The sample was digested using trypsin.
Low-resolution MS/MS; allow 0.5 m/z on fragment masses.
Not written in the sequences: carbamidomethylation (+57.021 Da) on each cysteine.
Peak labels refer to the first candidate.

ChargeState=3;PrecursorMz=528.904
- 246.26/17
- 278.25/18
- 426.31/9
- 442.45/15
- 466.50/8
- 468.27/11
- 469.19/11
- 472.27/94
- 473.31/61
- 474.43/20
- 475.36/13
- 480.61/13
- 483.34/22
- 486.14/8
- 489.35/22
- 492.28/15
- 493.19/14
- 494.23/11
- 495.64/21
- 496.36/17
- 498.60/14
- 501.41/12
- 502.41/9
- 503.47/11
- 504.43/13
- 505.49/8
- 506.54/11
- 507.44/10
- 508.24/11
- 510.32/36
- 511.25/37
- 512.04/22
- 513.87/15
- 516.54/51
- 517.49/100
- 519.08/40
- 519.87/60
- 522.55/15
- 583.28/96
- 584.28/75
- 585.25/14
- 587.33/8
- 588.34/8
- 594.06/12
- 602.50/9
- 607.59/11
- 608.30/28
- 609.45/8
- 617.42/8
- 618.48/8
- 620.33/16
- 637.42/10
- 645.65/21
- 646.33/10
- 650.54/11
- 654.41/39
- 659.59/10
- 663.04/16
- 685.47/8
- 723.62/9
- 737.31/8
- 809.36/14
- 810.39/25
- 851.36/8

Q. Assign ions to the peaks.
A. {"y(2)": 278.25, "y(7)^2": 426.31, "y(8)^2": 483.34, "b(9)^2": 489.35, "y(9)^2": 519.08, "y(5)": 608.30, "y(5) 13C": 609.45, "b(6)": 620.33, "b(12)^2": 654.41, "y(6)": 737.31, "y(7)": 851.36}

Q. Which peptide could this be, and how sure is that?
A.
#1 YKDAAANNENTDMK, 0.99

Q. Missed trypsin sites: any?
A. It contains 1, located after K2.

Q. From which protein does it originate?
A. 14-3-3 protein zeta (CGI_10014966, K1P9N7), residues 116 to 129.

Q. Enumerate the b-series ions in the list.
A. b6, b9 and b12.

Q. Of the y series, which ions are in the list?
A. y2, y5, y6, y7, y8 and y9.